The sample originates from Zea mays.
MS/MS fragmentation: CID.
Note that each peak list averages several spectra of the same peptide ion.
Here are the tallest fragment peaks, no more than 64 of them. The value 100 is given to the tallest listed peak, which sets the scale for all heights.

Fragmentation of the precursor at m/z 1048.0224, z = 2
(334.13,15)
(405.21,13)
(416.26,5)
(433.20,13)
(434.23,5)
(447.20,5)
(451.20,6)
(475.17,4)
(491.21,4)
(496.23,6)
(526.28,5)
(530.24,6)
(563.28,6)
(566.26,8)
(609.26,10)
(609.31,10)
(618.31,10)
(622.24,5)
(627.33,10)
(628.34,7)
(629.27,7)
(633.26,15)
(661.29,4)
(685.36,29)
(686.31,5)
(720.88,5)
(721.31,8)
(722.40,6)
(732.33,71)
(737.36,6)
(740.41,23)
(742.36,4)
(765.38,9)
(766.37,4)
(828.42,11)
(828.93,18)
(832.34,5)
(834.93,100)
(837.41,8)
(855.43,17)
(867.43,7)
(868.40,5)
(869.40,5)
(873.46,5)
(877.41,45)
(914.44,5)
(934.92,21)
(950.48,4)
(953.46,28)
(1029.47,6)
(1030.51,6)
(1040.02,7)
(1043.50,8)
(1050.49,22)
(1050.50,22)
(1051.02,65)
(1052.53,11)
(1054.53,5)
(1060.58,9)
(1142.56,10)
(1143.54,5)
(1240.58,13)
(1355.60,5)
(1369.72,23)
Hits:
#1 ILDPSTLDGMVSTFSDLQR	99%
Modified residues: none
Intensity explained: 29%
Order taken from the database: P4-S5, G9-M10, S12-T13, S15-D16, L17-R19
Peaks accounted for: y3 +LQR (416.26) | y5 +SD (618.31) | y6 +F (765.38) | y8 +ST (953.46) | y9 +V (1052.53) | y11 +GM (1240.58) | y12 +D (1355.60) | y16^2+ (877.41) | y17^2+ +D (934.92) | b5 (526.28) | b6 +T (627.33) | b7 +L (740.41) | b8 +D (855.43) | b10 +GM (1043.50) | b11 +V (1142.56) | y16-H2O^2+ (868.40) | b6-H2O (609.31) | b7-H2O (722.40) | b8-H2O (837.41)